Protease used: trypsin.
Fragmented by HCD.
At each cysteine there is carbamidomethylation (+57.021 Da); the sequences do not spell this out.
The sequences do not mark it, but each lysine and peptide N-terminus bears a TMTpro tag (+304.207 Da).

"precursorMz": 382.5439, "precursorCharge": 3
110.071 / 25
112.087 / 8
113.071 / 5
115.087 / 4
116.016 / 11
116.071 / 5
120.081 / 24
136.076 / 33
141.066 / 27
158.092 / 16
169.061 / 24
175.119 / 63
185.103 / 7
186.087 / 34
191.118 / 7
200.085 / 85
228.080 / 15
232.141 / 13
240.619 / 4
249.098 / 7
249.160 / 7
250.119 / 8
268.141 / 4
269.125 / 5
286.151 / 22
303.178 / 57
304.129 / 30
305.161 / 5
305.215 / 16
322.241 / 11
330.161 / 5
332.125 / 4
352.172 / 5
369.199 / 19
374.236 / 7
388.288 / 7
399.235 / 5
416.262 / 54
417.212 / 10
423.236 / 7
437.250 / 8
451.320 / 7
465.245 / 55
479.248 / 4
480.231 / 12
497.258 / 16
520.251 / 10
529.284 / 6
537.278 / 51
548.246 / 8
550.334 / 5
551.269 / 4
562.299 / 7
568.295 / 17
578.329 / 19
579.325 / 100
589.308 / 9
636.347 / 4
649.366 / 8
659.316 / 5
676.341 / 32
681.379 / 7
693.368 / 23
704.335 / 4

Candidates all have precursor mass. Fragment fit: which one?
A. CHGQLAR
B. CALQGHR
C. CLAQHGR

C

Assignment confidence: 99%
Peak annotations: H immonium 110.071; R-NH3 immonium 112.087; y1-NH3+ 158.092; y1+ 175.119; y3++ 185.103; y2+ 232.141; y4-NH3++ 240.619; whole tag 305.215; y3-NH3+ 352.172; y3+ 369.199; a1+ 437.250; b1+ 465.245; y4-H2O+ 479.248; y4-NH3+ 480.231; y4+ 497.258; a2+ 550.334; y5-NH3+ 551.269; y5+ 568.295; b2+ 578.329; b3+ 649.366; y6+ 681.379